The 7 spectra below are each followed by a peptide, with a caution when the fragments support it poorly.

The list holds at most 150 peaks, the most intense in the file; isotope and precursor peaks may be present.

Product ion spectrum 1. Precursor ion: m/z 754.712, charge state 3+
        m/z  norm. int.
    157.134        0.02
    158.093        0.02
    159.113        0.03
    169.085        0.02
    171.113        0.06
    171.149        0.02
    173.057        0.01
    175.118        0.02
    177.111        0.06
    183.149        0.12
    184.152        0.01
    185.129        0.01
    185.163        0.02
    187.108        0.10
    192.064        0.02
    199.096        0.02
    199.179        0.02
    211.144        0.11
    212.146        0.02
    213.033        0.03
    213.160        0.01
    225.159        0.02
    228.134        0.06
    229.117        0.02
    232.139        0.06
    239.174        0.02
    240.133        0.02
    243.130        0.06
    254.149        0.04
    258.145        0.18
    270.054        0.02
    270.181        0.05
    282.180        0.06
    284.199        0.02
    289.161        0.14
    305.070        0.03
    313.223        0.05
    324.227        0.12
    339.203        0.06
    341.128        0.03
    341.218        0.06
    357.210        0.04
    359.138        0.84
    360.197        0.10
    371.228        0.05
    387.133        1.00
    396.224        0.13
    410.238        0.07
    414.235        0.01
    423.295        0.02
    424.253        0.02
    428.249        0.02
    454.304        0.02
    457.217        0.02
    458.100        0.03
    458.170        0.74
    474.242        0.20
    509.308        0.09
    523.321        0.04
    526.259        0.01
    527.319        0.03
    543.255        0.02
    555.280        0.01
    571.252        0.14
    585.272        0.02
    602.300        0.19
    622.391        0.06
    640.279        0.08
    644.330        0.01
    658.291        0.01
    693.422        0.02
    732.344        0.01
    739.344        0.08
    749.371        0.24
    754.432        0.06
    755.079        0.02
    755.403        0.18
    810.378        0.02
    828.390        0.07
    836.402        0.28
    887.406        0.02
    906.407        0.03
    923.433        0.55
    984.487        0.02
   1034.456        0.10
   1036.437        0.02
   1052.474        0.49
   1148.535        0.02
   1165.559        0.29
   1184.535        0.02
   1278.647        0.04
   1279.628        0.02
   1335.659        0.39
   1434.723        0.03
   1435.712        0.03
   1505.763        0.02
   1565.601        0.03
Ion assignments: 157.134 (internal-AL-CO), 158.093 (y(1)-NH3), 159.113 (internal-SV-CO), 171.113 (internal-VA), 175.118 (y(1)), 185.129 (internal-AL), 187.108 (internal-SV), 213.033 (b(2)-H2O), 228.134 (internal-GVA), 232.139 (y(2)), 240.133 (internal-SVA-H2O), 258.145 (internal-SVA), 270.054 (b(3)-H2O), 270.181 (internal-VAV), 284.199 (internal-VAL), 289.161 (y(3)), 341.218 (internal-GVAL), 357.210 (internal-SVAV), 359.138 (a(4)), 360.197 (y(4)), 371.228 (internal-VALS), 387.133 (b(4)), 457.217 (y(5)-NH3), 458.170 (b(5)), 474.242 (y(5)), 543.255 (a(6)), 571.252 (b(6)), 585.272 (y(6)-NH3), 602.300 (y(6)), 640.279 (b(7)-H2O), 658.291 (b(7)), 732.344 (y(7)-NH3), 739.344 (b(8)-H2O), 749.371 (y(7)), 810.378 (b(9)-H2O), 828.390 (b(9)), 836.402 (y(8)), 906.407 (y(9)-NH3), 923.433 (y(9)), 984.487 (b(11)), 1034.456 (y(10)-H2O), 1052.474 (y(10)), 1148.535 (y(11)-NH3), 1165.559 (y(11)), 1278.647 (y(12)), 1335.659 (y(13)), 1434.723 (y(14)), 1505.763 (y(15))
Possible sequences:
- C[Pyro-carbamidomethyl]SGVALSVAVGLLESSFQNAGGR | 75%

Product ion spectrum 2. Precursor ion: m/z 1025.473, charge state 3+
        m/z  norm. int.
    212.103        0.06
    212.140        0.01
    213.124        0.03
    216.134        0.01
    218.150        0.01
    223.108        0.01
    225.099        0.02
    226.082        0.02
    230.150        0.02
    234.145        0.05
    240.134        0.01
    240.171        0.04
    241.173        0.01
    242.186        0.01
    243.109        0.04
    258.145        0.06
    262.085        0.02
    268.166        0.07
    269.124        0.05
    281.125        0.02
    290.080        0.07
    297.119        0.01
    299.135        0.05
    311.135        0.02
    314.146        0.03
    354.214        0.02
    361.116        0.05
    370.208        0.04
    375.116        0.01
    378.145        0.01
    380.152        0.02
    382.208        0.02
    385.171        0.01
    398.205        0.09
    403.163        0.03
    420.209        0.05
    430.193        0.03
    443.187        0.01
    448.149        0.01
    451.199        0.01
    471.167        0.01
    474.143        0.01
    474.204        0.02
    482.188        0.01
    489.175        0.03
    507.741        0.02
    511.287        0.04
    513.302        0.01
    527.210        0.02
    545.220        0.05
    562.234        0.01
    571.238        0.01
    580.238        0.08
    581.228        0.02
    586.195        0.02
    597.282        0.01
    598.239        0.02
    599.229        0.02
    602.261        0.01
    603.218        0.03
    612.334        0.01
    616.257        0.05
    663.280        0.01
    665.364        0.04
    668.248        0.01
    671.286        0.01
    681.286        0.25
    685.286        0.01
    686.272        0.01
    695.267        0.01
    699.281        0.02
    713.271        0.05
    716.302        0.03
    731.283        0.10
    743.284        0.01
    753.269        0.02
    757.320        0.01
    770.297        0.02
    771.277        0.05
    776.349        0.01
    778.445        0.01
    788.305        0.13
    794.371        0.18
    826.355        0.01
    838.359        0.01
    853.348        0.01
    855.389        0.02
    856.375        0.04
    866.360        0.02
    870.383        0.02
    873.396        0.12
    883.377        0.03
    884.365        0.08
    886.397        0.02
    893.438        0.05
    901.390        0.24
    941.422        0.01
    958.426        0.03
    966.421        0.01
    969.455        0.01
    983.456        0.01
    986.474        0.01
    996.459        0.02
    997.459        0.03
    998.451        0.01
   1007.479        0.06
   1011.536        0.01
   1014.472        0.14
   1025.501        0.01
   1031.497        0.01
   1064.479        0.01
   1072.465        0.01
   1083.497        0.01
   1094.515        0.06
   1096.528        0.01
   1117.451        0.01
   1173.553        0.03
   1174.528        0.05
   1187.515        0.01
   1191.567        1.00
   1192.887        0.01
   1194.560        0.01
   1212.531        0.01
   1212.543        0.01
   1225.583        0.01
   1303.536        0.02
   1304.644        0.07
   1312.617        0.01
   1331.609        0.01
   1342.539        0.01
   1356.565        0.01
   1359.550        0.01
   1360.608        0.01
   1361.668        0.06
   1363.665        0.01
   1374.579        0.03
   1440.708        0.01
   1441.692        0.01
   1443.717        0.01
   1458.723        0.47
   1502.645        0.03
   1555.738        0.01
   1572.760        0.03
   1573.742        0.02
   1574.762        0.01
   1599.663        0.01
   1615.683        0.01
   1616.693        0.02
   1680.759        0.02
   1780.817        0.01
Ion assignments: 212.103 (internal-NP), 216.134 (y(2)-H2O), 230.150 (a(2)), 234.145 (y(2)), 240.134 (b(2)-H2O), 243.109 (internal-QN), 258.145 (b(2)), 262.085 (internal-TC[Carbamidomethyl]), 268.166 (internal-PGL), 269.124 (internal-NPG), 281.125 (internal-PSN-H2O), 290.080 (internal-C[Carbamidomethyl]E), 299.135 (internal-PSN), 314.146 (internal-AQN), 361.116 (internal-C[Carbamidomethyl]EA), 375.116 (internal-SGDD), 382.208 (internal-NPGL), 398.205 (internal-PSNV), 403.163 (internal-LC[Carbamidomethyl]E), 420.209 (y(4)), 430.193 (b(4)), 443.187 (internal-EAQN), 448.149 (internal-TC[Carbamidomethyl]GE), 474.204 (internal-LC[Carbamidomethyl]EA), 489.175 (internal-C[Carbamidomethyl]EAQ), 511.287 (internal-PSNVI), 527.210 (b(5)-H2O), 545.220 (b(5)), 562.234 (y(5)-H2O), 580.238 (y(5)), 612.334 (internal-PSNVIT), 616.257 (b(6)), 663.280 (y(6)-H2O), 681.286 (y(6)), 713.271 (b(7)-H2O), 731.283 (b(7)), 770.297 (b(8)-H2O), 788.305 (b(8)), 794.371 (y(7)), 873.396 (a(9)), 883.377 (b(9)-H2O), 893.438 (y(8)), 901.390 (b(9)), 986.474 (a(10)), 996.459 (b(10)-H2O), 1007.479 (y(9)), 1014.472 (b(10)), 1094.515 (y(10)), 1173.553 (y(11)-H2O), 1191.567 (y(11)), 1303.536 (b(12)), 1304.644 (y(12)), 1356.565 (b(13)-H2O), 1361.668 (y(13)), 1374.579 (b(13)), 1440.708 (y(14)-H2O), 1441.692 (y(14)-NH3), 1458.723 (y(14)), 1502.645 (b(14)), 1555.738 (y(15)-NH3), 1572.760 (y(15)), 1599.663 (b(15)-NH3), 1616.693 (b(15))
Possible sequences:
- [Carbamidomethyl]-LSGDDADGLLC[Carbamidomethyl]EAQNPGLPSNVITC[Carbamidomethyl]GESK | 45%
- LSGD[Carbamidomethyl]DADGLLC[Carbamidomethyl]EAQNPGLPSNVITC[Carbamidomethyl]GESK | 10%

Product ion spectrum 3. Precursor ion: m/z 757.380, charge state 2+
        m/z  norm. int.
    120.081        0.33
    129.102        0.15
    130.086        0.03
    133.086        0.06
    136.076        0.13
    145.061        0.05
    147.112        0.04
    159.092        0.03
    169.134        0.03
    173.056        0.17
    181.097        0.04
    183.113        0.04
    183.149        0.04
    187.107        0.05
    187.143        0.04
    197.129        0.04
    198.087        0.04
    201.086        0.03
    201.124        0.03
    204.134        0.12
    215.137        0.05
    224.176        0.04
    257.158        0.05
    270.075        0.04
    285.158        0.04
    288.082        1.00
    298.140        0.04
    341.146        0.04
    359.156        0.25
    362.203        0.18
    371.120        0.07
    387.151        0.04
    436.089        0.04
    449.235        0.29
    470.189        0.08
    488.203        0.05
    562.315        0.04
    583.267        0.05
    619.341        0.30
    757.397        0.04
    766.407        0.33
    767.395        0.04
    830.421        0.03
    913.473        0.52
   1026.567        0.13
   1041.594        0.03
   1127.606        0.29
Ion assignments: 120.081 (immonium F), 129.102 (y(1)-H2O), 130.086 (y(1)-NH3), 145.061 (a(2)), 147.112 (y(1)), 173.056 (b(2)), 183.113 (internal-VT-H2O), 187.107 (y(2)-NH3), 187.143 (internal-TL-CO), 197.129 (internal-TL-H2O), 201.124 (internal-VT), 204.134 (y(2)), 215.137 (internal-TL), 270.075 (b(3)-H2O), 288.082 (b(3)), 359.156 (a(4)), 362.203 (y(4)), 387.151 (b(4)), 449.235 (y(5)), 470.189 (b(5)-H2O), 488.203 (b(5)), 562.315 (y(6)), 583.267 (b(6)-H2O), 619.341 (y(7)), 766.407 (y(8)), 913.473 (y(9)), 1026.567 (y(10)), 1127.606 (y(11))
Possible sequences:
- N[Deamidated]GDVTLFFGLSGTGK | 98%

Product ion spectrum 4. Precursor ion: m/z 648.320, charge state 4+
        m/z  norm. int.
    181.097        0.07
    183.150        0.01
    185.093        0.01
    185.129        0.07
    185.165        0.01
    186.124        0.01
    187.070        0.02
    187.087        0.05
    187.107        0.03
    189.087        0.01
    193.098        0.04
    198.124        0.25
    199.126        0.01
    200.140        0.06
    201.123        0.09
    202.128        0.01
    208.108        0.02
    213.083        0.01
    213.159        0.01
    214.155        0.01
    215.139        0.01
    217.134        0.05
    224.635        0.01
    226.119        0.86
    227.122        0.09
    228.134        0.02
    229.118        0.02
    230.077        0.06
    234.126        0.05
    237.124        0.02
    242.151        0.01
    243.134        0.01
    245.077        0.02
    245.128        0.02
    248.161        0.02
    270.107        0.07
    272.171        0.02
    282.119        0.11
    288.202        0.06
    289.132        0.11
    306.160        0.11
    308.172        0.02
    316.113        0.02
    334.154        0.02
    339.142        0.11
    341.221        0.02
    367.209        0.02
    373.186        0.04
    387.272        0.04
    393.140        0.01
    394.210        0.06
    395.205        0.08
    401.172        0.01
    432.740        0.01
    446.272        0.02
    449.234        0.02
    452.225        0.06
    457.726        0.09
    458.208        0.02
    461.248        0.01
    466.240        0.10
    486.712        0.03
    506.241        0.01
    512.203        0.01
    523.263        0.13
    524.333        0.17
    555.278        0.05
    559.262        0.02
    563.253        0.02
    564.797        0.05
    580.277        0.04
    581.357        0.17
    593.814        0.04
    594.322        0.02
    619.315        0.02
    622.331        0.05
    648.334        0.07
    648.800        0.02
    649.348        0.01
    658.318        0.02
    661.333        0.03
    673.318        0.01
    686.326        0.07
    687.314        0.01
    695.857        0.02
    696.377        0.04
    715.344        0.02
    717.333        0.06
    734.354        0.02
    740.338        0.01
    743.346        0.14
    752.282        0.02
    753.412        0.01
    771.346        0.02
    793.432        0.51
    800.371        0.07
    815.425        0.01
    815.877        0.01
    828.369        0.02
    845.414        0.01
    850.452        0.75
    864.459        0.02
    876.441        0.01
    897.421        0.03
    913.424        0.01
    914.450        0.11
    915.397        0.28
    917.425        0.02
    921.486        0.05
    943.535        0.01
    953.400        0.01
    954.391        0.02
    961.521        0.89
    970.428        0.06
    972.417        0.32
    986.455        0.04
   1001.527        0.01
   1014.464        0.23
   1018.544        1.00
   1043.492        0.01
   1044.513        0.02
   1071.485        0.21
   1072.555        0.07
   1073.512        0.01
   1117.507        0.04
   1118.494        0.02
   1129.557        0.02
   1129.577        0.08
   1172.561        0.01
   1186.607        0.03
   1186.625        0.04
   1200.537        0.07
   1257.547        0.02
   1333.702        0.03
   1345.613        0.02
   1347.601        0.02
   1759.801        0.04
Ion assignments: 226.119 (internal-APG), 227.122 (internal-APG+i), 230.077 (internal-GGD), 242.151 (internal-LAG), 270.107 (internal-PGD), 282.119 (b(3)), 288.202 (y(2)), 308.172 (internal-GHL), 367.209 (a(4)), 373.186 (internal-FPQ), 387.272 (y(3)), 393.140 (internal-YGGD), 394.210 (internal-PQPA), 395.205 (b(4)), 458.208 (b(10)^2), 461.248 (y(8)^2), 466.240 (b(5)), 523.263 (b(6)), 559.262 (internal-WFPQ), 564.797 (y(10)-H2O^2), 581.357 (y(4)), 622.331 (y(11)^2), 686.326 (b(7)), 695.857 (y(12)^2), 696.377 (y(5)), 743.346 (b(8)), 800.371 (b(9)), 850.452 (y(7)), 915.397 (b(10)), 921.486 (y(8)), 1001.527 (y(9)-NH3), 1014.464 (b(11)), 1018.544 (y(9)), 1129.577 (y(10)-NH3), 1200.537 (b(12)), 1347.601 (b(13))
Possible sequences:
- SGHLAGYGGDVWFPQPAPGDH[Carbamidomethyl]VLR | 55%
- SGHLAGYGGDVWFPQPAPGD[Carbamidomethyl]HVLR | 10%

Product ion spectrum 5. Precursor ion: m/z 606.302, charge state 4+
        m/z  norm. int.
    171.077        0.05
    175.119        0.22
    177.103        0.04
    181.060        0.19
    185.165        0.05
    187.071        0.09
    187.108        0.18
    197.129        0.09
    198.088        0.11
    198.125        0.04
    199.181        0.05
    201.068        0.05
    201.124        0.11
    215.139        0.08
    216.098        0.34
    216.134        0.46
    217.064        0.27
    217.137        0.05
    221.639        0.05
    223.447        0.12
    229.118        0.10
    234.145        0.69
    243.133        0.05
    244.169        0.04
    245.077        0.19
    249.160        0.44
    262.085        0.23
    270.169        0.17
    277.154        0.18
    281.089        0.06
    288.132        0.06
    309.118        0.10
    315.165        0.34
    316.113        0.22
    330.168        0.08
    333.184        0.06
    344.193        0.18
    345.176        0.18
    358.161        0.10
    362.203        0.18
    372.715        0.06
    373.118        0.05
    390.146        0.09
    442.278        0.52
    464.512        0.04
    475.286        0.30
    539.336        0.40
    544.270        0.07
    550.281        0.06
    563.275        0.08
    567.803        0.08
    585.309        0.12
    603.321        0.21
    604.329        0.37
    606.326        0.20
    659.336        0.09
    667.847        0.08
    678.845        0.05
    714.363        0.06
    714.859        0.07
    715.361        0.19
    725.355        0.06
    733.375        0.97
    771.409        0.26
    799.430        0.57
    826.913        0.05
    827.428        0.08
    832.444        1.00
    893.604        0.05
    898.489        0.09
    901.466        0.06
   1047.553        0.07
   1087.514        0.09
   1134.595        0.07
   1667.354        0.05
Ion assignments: 187.071 (internal-AD), 198.088 (b(2)-CH4SO), 201.124 (internal-VE-CO), 215.139 (internal-LE-CO), 216.098 (internal-QS), 216.134 (y(2)-H2O), 217.137 (y(2)-H2O+i), 229.118 (internal-VE), 234.145 (y(2)), 243.133 (internal-LE), 245.077 (internal-DE), 262.085 (b(2)), 316.113 (internal-EAD), 330.168 (b(5)^2), 344.193 (y(3)-H2O), 345.176 (y(3)-NH3), 358.161 (internal-VEE), 362.203 (y(3)), 373.118 (b(3)-NH3), 390.146 (b(3)), 475.286 (y(4)), 544.270 (b(9)^2), 567.803 (y(10)^2), 603.321 (y(11)^2), 604.329 (y(5)), 659.336 (b(5)), 667.847 (y(12)^2), 715.361 (y(6)-H2O), 725.355 (y(13)^2), 733.375 (y(6)), 832.444 (y(7)), 901.466 (b(7)), 1047.553 (y(9)), 1087.514 (b(9)), 1134.595 (y(10))
Possible sequences:
- M[Oxidation]NQLRLEADEASSKVEELQSK with an M+1 precursor | 99%

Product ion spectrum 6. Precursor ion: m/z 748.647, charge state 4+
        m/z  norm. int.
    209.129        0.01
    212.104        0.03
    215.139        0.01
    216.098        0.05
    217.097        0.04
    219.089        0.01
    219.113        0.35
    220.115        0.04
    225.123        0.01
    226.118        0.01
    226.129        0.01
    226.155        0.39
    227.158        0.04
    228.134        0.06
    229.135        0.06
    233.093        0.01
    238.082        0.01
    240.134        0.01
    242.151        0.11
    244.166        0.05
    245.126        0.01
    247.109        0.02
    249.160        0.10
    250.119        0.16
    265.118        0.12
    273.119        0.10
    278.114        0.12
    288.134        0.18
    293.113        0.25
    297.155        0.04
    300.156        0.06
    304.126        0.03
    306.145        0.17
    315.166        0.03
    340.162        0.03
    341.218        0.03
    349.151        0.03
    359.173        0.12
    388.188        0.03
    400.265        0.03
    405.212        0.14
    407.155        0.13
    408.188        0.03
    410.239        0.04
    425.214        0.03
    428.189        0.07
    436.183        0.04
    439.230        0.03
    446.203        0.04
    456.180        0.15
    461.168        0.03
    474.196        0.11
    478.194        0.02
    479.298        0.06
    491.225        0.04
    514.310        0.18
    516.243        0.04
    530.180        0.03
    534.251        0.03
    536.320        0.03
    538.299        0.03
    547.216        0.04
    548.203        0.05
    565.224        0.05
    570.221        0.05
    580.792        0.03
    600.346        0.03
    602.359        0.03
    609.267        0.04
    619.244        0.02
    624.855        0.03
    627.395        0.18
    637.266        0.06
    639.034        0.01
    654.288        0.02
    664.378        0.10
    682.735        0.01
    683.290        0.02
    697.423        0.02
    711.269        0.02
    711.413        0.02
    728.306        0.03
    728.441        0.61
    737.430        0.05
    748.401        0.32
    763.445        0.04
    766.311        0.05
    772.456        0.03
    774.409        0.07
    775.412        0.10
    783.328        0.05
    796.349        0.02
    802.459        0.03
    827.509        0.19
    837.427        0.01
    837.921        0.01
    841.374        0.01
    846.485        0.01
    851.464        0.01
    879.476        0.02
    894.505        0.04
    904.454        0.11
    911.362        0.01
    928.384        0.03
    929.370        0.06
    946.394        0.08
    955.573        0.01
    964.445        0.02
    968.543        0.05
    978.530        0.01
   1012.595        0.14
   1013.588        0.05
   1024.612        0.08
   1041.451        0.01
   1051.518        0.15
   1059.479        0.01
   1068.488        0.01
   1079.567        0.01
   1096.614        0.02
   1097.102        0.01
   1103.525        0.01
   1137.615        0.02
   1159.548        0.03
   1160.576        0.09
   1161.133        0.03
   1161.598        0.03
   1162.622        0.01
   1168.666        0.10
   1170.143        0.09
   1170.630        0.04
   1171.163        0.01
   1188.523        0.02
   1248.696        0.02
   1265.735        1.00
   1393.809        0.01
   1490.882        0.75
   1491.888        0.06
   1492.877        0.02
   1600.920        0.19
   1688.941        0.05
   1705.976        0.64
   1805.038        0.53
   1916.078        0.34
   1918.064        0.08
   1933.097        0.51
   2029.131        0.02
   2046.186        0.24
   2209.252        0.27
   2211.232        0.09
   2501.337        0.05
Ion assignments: 215.139 (internal-TL), 216.098 (internal-SQ), 219.113 (b(2)), 220.115 (b(2)+i), 226.118 (internal-QP), 226.155 (y(2)-H2O), 227.158 (y(2)-H2O+i), 228.134 (internal-QV), 242.151 (internal-IQ), 244.166 (y(2)), 250.119 (internal-NY-CO), 265.118 (internal-YE-CO), 273.119 (internal-SAN), 278.114 (internal-NY), 288.134 (b(3)-H2O), 293.113 (internal-YE), 297.155 (internal-QVS-H2O), 306.145 (b(3)), 315.166 (internal-QVS), 341.218 (internal-IQV), 349.151 (internal-ANY), 359.173 (b(4)-H2O), 400.265 (y(3)), 405.212 (internal-YIQ), 407.155 (internal-NYE), 436.183 (internal-SANY), 439.230 (internal-PGVGQ), 456.180 (internal-YEY), 474.196 (b(5)-NH3), 478.194 (internal-ANYE), 479.298 (internal-PKPGV), 491.225 (b(5)), 514.310 (y(4)), 536.320 (internal-PKPGVG), 538.299 (internal-PGVGQV), 570.221 (internal-NYEY), 602.359 (y(17)^3), 624.855 (y(12)-NH3^2), 627.395 (y(5)), 637.266 (b(6)-NH3), 654.288 (b(6)), 682.735 (y(19)^3), 697.423 (y(13)^2), 711.413 (y(6)-NH3), 728.441 (y(6)), 737.430 (y(14)-NH3^2), 766.311 (b(7)-NH3), 783.328 (b(7)), 827.509 (y(7)), 894.505 (y(17)-NH3^2), 928.384 (b(8)-H2O), 929.370 (b(8)-NH3), 946.394 (b(8)), 955.573 (y(8)), 1012.595 (y(9)), 1059.479 (b(9)), 1096.614 (y(20)-NH3^2), 1161.133 (y(21)-NH3^2), 1248.696 (y(12)-NH3), 1265.735 (y(12)), 1490.882 (y(14)), 1491.888 (y(14)+i), 1600.920 (y(15)-H2O), 1688.941 (y(16)-NH3), 1705.976 (y(16)), 1805.038 (y(17)), 1916.078 (y(18)-NH3), 1933.097 (y(18)), 2046.186 (y(19)), 2209.252 (y(20)), 2501.337 (y(22))
Possible sequences:
- FASANYEYIQVSQPKPGVGQVTLNRPK | 99%

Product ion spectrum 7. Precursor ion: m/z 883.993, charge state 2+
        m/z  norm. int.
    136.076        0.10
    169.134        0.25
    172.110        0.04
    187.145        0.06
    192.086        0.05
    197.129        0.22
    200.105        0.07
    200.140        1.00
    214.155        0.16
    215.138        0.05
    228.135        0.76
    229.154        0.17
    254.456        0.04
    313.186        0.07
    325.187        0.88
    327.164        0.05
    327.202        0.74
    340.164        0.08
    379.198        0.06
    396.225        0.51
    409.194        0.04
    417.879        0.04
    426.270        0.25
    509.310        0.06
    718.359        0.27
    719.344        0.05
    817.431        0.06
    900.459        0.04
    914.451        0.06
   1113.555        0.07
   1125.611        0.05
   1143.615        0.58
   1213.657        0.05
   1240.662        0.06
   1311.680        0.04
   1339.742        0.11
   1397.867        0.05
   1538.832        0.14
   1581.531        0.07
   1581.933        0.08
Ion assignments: 136.076 (immonium Y), 169.134 (internal-PV-CO), 172.110 (internal-QA-CO), 197.129 (internal-PV), 200.105 (internal-QA), 200.140 (a(2)), 228.135 (b(2)), 229.154 (y(2)), 313.186 (internal-QAL), 325.187 (internal-PVQ), 327.202 (b(3)), 340.164 (internal-PNQ), 396.225 (internal-PVQA), 426.270 (b(4)), 509.310 (internal-PVQAL), 1125.611 (b(10)-H2O), 1143.615 (b(10)), 1240.662 (b(11)), 1339.742 (b(12)), 1538.832 (b(14))
Possible sequences:
- [Carbamidomethyl]-AVVVKPNQSYPVQALP | 40%

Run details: Sample origin: Verticillium dahliae JR2. The study examines how the transcription factor Vta3 of the tomato wilt fungus Verticillium dahliae controls virulence genes and the regulator Mtf1. For proteomics, GFP-Trap pull-downs from the wild type, a free-GFP strain and a Vta3-GFP strain tested whether Mtf1 co-purifies with Vta3. The digest was prepared with trypsin. Acquisition instrument: Q Exactive HF. Note that fragments of known charge are reported as if singly charged.